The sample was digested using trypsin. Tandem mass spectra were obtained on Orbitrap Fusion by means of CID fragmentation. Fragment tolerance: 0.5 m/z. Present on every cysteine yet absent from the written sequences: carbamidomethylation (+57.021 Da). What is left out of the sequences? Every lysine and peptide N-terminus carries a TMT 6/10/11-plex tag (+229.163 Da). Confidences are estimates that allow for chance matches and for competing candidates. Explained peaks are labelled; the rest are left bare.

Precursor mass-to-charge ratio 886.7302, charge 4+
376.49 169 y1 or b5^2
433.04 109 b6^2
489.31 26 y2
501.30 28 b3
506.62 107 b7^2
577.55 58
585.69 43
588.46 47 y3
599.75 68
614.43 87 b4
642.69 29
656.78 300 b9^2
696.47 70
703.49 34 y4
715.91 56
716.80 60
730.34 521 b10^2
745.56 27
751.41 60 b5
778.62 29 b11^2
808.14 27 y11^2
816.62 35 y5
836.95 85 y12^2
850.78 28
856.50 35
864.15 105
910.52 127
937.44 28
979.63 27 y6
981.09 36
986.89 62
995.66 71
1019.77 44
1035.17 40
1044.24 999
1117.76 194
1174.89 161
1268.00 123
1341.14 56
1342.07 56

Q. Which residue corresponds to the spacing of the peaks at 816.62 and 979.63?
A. The difference is 163.01, which corresponds to tyrosine (Y), residue mass 163.06.

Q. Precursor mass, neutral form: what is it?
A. Applying (m/z − 1.00728) × 4 yields 3542.892 Da.

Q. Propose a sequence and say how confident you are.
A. EAALHIFWNFPGIFGNQQQHYLDVIK
Confidence: firm